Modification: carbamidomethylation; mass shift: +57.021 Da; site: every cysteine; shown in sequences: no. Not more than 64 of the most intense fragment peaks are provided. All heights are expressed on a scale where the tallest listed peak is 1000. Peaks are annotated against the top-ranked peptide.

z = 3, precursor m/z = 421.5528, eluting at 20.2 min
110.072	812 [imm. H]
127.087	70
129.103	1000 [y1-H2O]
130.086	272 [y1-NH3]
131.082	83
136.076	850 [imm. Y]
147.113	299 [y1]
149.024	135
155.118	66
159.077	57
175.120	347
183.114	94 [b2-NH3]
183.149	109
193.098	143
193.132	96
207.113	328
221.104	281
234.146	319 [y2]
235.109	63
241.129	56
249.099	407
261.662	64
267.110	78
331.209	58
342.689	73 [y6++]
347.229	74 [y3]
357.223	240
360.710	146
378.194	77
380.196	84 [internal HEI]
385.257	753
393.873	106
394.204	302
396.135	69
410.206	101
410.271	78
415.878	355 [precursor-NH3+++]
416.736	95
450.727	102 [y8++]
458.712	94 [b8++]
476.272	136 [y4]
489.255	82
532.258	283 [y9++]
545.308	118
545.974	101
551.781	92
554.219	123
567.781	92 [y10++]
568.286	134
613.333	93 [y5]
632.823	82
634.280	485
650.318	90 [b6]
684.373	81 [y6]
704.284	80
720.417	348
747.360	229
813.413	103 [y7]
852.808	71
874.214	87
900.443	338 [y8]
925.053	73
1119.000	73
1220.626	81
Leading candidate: KAYSEAHEISK, probability 99%
Share of listed intensity explained: 46% | Cleavages seen: 10 of 10 | From protein: 14-3-3 protein gamma (YWHAG, P61981) | Protein positions: 152-162 | Protein's organism: Homo sapiens | Residues the ladder does not order: none

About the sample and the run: Sample source (organism): Homo sapiens. Fragmented by HCD.